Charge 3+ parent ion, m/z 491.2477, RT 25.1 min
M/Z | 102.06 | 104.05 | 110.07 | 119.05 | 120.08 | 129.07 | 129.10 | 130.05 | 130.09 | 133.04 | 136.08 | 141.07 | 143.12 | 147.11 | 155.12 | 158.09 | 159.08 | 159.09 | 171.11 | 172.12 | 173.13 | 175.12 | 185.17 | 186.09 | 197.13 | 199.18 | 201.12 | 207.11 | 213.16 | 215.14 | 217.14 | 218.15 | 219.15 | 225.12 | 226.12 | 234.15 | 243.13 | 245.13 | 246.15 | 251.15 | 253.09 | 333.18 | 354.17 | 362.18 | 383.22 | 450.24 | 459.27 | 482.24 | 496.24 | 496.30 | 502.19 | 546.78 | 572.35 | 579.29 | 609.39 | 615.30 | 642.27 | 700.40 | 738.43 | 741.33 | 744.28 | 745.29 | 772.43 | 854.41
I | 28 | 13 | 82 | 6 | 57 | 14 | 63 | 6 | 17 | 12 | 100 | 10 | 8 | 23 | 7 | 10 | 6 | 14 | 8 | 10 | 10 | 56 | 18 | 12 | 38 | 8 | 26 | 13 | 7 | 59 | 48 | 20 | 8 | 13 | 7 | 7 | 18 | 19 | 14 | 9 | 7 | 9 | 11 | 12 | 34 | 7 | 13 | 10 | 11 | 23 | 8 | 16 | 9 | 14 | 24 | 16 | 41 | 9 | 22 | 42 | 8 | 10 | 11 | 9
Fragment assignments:
175.12,y1 +R
450.24,y3 +FQ
579.29,y4 +E
546.78,y8++
615.30,y9++ +H
243.13,b2 +EI
158.09,y1-NH3
225.12,b2-H2O
362.18,b3-H2O
102.06,a1
215.14,a2
110.07,H immonium
120.08,F immonium
ID: EIHLREDEFQR 99%
Modifications: none; Molecular formula: C63H98N20O21; Calculated mass: 1470.7215 Da; Precursor mass error: -0.2 ppm; Species: Elysia crispata; Precursor neutral mass: 1470.721 Da

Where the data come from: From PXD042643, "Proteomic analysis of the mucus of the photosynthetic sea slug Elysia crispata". The sample derives from Elysia crispata. Sample details: material: mucus; time: adult. Digest: trypsin. The mass spectrometer used was Q Exactive, with HCD as the fragmentation method.